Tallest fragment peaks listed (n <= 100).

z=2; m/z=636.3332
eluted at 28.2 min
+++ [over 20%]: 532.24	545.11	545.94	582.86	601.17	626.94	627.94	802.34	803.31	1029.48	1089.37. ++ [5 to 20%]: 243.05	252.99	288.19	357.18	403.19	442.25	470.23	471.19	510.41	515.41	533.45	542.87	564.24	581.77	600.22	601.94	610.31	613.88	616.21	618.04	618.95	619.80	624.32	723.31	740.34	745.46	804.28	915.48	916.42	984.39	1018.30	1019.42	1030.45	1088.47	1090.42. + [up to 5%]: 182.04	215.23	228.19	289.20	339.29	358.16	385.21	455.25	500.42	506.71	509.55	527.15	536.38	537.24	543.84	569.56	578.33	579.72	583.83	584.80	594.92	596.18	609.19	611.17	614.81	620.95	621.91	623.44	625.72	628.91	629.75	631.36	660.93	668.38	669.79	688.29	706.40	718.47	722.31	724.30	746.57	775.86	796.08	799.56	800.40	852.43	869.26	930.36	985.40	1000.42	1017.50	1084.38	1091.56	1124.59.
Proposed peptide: IENIGNVEDLR, firm
PTMs: none
Elemental formula: C53H90N16O20
Calculated monoisotopic mass: 1270.6517 Da
Precursor mass error: +0.1 ppm
Explained intensity: 41%
Order not shown by the fragments: I1-E2, L10-R11
Ions assigned: 802.34 [y7], 626.94 [prec-H2O(2+)], 803.31 [y7 13C], 1029.48 [y9], 532.24 [y4], 442.25 [a4], 470.23 [b4], 984.39 [b9], 357.18 [b3], 1030.45 [y9 13C], 288.19 [y2], 515.41 [y9(2+)], 723.31 [b7-NH3], 745.46 [y6], 915.48 [y8], 243.05 [b2], 403.19 [y3], 471.19 [b4 13C], 740.34 [b7], 916.42 [y8 13C], 624.32 [b6-NH3], 985.40 [b9 13C], 852.43 [b8-NH3], 631.36 [y5], 746.57 [y6 13C], 385.21 [y3-H2O], 358.16 [b3 13C], 722.31 [b7-H2O], 724.30 [b7-NH3 13C]

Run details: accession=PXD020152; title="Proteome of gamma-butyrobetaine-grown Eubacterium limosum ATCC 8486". The biological source of the sample is Eubacterium limosum. Proteome of Eubacterium limosum grown on gamma-butyrobetaine to identify enzymes for its demethylation. Four biological replicate cultures were analyzed; comparison to lactate-grown cells comes from earlier datasets. Conditions of this sample: strain: ATCC 8486; genome: CP019962.1; material: cells; treatment: gamma-butyrobetaine as growth substrate; dose: 50 mM; medium: defined anaerobic low salt medium. Enzyme used for proteolysis: trypsin. These spectra were measured on Orbitrap Fusion. The fragment scans are low resolution (about ±0.5 m/z).